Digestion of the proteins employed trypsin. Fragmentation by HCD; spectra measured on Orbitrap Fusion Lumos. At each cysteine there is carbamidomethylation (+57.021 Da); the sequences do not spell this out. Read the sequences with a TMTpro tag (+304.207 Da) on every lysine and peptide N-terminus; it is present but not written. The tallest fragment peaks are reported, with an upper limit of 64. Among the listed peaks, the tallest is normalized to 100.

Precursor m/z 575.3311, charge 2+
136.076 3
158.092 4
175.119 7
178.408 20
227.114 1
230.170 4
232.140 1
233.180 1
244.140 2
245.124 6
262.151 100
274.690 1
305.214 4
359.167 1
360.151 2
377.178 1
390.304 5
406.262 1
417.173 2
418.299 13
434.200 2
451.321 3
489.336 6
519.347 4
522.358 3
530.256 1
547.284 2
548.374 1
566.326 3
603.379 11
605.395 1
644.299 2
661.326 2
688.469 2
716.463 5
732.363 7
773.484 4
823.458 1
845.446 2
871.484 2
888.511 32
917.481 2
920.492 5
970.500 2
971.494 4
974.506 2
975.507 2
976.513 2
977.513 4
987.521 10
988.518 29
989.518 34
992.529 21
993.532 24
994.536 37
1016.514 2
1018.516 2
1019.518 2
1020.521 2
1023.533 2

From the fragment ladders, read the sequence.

The neutral mass is 1148.648 Da for the 2+ precursor at m/z 575.3311.

y ladder as read from the C-terminus, with water plus a proton (19.018) as the base:
y1 175.119: +156.101 = R
y2 262.151: +87.032 = S
y3 377.178: +115.027 = D
y4 434.200: +57.022 = G
y5 547.284: +113.084 = L/I
y6 661.326: +114.042 = N
y7 732.363: +71.037 = A
From the final y ion to the full peptide (MH+): 417.29 = L/I with the terminal +304.21

b ions, from the N-terminus, starting at a proton (1.007):
b1 418.299: +417.292 = L/I with the terminal +304.21
b2 489.336: +71.037 = A
b3 603.379: +114.043 = N
b4 716.463: +113.084 = L/I
b5 773.484: +57.021 = G
b6 888.511: +115.027 = D
Delta mass, final b ion to full peptide (MH+ minus water): 243.13 = maybe R + S; order not shown

IANLGDSR matches; calculated mass 1148.647 Da. The ladders do not distinguish L from I.

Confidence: very strong
Identified fragments: 158.092 is y1-NH3, 175.119 is y1, 244.140 is y2-H2O, 245.124 is y2-NH3, 262.151 is y2, 305.214 is cleaved tag, 359.167 is y3-H2O, 360.151 is y3-NH3, 377.178 is y3, 390.304 is a1, 417.173 is y4-NH3, 418.299 is b1, 434.200 is y4, 489.336 is b2, 530.256 is y5-NH3, 547.284 is y5, 566.326 is prec-H2O²⁺, 603.379 is b3, 644.299 is y6-NH3, 661.326 is y6, 688.469 is a4, 716.463 is b4, 732.363 is y7, 773.484 is b5, 871.484 is b6-NH3, 888.511 is b6